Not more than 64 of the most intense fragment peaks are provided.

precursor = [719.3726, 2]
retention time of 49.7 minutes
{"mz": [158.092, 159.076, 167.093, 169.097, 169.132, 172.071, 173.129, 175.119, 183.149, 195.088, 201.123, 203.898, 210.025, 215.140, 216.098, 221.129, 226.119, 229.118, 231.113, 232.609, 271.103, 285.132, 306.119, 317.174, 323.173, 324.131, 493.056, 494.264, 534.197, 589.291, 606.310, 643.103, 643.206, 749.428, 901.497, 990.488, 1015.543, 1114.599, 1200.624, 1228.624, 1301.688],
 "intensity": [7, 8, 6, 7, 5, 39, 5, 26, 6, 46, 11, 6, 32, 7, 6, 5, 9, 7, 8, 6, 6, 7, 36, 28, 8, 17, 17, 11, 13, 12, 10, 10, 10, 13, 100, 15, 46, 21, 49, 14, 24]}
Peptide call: HGEVNPVVHFFR [99%]
Modifications: none | Calculated monoisotopic mass: 1436.7313 Da | Precursor mass error: -0.5 ppm | Bonds covered: 6 of 11 | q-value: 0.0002
Peak identities: 175.119 y1; 606.310 y4; 901.497 y7; 1015.543 y8; 1114.599 y9; 195.088 b2; 324.131 b3; 158.092 y1-NH3; 589.291 y4-NH3; 306.119 b3-H2O; 167.093 a2; 201.123 internal-EV-CO; 229.118 internal-EV; 285.132 internal-HF

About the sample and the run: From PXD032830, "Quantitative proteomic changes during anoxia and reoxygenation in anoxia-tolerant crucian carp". Tissue lysis, acetone precipitation, reduction and alkylation, trypsin digestion, ZipTip C18 cleanup; nano-LC on a 50 cm PepMap C18 column with a Q Exactive, data-dependent top-10 HCD, label-free quantification. Sample conditions: organism: Carassius carassius. Peptides were generated by digestion with trypsin. The mass spectrometer used for acquisition was Q Exactive.